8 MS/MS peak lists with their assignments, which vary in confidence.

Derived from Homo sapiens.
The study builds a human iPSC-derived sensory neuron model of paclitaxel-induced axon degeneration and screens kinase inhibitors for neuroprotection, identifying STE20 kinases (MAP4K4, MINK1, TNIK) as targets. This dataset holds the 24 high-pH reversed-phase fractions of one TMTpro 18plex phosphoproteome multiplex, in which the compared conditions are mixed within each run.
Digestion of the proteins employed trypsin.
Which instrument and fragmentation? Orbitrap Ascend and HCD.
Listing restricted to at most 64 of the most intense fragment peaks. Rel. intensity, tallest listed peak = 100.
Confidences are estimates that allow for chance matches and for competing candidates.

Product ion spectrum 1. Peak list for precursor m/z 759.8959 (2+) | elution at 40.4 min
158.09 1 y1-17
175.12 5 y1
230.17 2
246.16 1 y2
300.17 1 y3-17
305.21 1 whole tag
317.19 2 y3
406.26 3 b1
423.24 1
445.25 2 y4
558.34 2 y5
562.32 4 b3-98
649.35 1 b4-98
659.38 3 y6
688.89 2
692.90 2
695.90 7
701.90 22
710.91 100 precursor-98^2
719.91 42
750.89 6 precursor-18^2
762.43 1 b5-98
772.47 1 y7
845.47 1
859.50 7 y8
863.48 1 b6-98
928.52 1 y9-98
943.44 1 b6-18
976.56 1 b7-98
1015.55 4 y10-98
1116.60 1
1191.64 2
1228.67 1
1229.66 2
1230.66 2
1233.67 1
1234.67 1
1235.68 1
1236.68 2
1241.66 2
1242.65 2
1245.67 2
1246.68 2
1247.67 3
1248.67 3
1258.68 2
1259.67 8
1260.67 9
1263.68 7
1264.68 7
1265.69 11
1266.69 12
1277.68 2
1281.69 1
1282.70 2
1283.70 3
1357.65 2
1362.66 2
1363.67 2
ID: (+304.21)-TSS(+79.97)SITLQAAR
Confidence in the match: 0.75
Close rivals: (+304.21)-TS(+79.97)SSITLQAAR (0.25)
Same sequence; the site is what is uncertain.
Protein: Myosin light chain kinase, smooth muscle (MYLK, Q15746) | Position in protein: 341-351 | Taxon: Homo sapiens

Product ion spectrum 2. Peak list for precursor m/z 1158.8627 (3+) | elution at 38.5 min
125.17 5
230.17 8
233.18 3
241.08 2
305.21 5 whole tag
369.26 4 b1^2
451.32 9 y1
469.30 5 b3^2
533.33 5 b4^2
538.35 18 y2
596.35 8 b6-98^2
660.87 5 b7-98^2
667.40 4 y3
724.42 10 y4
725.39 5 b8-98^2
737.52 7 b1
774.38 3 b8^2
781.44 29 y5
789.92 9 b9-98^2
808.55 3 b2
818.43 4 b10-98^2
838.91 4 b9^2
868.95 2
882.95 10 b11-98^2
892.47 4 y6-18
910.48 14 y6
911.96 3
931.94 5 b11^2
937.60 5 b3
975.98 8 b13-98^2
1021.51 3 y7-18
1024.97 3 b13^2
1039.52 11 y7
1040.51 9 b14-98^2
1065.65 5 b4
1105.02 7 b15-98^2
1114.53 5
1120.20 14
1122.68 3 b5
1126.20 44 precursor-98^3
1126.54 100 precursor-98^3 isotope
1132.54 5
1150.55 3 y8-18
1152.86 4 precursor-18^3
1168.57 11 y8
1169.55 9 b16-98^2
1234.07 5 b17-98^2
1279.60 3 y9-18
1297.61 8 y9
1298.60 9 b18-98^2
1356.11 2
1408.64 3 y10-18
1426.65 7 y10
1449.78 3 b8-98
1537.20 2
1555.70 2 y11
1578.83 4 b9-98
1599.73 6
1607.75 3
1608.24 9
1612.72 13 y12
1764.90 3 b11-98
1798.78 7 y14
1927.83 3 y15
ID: (+304.21)-K(+304.21)AEQGS(+79.97)EEEGEGEEEEEEGGESK(+304.21)
Confidence in the match: 0.99
Molecular formula: C120[13C]21H224N29[15N]6O63P | Mass error: -0.0 ppm | Bond coverage: 19 of 22 | Protein: ATP-binding cassette sub-family F member 1 (ABCF1, Q8NE71) | Position in protein: 223-245 | Taxon: Homo sapiens

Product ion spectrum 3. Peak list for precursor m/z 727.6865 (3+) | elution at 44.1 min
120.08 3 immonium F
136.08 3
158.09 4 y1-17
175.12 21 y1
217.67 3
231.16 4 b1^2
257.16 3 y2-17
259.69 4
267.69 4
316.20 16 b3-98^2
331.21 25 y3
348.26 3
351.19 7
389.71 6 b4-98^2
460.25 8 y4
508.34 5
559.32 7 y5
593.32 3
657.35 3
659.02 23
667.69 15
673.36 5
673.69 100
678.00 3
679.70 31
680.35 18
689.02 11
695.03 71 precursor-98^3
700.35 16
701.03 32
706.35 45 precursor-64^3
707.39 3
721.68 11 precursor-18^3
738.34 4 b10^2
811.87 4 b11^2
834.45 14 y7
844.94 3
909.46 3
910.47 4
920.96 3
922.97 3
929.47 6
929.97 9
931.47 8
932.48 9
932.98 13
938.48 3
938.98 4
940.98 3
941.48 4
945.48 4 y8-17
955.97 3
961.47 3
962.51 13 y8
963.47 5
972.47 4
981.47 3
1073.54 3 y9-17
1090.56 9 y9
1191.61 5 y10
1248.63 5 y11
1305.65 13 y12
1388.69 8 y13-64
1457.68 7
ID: (+304.21)-RTS(+79.97)M(+15.99)GGTQQQFVEGVR
Confidence in the match: 0.65
Close rivals: (+304.21)-RT(+79.97)SM(+15.99)GGTQQQFVEGVR (0.30)
Same sequence; the site is what is uncertain.
Protein: Catenin beta-1 (CTNNB1, P35222) | Position in protein: 550-565 | Taxon: Homo sapiens

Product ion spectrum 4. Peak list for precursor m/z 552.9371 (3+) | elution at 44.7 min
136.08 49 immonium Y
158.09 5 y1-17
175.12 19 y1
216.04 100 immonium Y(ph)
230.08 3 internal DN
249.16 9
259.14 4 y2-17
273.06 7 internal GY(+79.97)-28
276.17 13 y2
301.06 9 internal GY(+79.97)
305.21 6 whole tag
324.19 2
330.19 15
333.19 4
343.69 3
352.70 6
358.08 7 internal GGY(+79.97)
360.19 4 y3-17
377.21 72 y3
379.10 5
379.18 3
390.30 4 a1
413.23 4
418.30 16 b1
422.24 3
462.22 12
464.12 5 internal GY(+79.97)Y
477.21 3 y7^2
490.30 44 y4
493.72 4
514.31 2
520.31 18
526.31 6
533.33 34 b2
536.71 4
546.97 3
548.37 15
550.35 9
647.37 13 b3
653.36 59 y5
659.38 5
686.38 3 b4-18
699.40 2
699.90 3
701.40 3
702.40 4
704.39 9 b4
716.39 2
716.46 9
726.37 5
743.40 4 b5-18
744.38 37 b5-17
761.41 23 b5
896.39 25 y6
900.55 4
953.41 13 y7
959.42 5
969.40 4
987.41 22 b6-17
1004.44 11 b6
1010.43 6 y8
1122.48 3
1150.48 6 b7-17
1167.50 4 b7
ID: (+304.21)-LDNGGY(+79.97)YITTR
Confidence in the match: 0.99
Molecular formula: C64[13C]7H111N16[15N]2O25P | Mass error: +0.8 ppm | Bond coverage: 10 of 10

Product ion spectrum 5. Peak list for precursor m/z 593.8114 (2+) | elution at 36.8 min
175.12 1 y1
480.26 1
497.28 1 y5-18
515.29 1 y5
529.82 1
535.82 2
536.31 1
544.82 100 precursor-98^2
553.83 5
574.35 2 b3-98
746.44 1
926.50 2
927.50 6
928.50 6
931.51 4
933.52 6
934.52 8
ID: (+304.21)-SLS(+79.97)PGVSR
Confidence in the match: 0.60
Close rivals: (+304.21)-S(+79.97)LSPGVSR (0.15); (+304.21)-SLSPGVS(+79.97)R (0.10)
Same sequence; the site is what is uncertain.
Protein: Apoptotic chromatin condensation inducer in the nucleus (ACIN1, Q9UKV3) | Position in protein: 655-662 | Taxon: Homo sapiens

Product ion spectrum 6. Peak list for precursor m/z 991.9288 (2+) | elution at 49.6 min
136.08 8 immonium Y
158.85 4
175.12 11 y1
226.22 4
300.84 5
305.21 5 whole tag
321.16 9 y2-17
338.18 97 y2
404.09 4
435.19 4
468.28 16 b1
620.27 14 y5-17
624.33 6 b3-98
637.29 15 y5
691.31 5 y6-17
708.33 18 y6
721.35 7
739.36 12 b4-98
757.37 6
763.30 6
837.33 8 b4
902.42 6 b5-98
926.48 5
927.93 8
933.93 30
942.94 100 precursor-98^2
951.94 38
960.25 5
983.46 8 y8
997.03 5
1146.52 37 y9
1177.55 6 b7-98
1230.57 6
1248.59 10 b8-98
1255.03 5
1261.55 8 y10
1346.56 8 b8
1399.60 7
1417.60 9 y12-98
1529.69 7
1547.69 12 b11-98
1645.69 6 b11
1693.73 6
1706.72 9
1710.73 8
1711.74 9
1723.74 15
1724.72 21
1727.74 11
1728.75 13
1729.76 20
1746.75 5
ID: (+304.21)-YSS(+79.97)DYFQAPSDYR
Confidence in the match: 0.65
Close rivals: (+304.21)-YS(+79.97)SDYFQAPSDYR (0.30)
Same sequence; the site is what is uncertain.
Protein: Galectin-3-binding protein (LGALS3BP, Q08380) | Position in protein: 442-454 | Taxon: Homo sapiens

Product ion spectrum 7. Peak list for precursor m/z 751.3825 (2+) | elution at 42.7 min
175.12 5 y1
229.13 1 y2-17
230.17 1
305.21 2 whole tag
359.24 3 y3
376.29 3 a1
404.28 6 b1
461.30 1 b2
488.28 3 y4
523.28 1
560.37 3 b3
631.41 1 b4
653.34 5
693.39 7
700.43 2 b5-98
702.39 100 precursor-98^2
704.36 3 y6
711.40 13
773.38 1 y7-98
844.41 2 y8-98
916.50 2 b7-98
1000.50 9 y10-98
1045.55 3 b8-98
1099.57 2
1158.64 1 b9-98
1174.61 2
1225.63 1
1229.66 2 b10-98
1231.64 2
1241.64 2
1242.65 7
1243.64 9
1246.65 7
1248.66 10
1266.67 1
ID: (+304.21)-VGVAS(+79.97)SEELAR
Confidence in the match: 0.98
Molecular formula: C54[13C]7H106N15[15N]2O24P | Mass error: -0.4 ppm | Bond coverage: 8 of 10 | Protein: Synaptosomal-associated protein 29 (SNAP29, O95721) | Position in protein: 73-83 | Taxon: Homo sapiens

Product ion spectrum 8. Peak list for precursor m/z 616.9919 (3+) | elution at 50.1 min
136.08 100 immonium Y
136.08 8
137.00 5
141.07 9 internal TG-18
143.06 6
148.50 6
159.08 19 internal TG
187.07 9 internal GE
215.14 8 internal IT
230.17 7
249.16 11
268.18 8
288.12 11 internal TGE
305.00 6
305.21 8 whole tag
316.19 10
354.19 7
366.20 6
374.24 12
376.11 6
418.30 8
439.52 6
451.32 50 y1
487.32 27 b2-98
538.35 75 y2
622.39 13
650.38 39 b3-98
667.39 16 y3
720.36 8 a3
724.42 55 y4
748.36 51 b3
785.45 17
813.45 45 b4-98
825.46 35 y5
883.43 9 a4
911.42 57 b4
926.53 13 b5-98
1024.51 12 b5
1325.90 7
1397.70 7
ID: (+304.21)-S(+79.97)IYYITGESK(+304.21)
Confidence in the match: 0.99
Molecular formula: C69[13C]14H132N13[15N]4O27P | Mass error: -1.5 ppm | Bond coverage: 7 of 9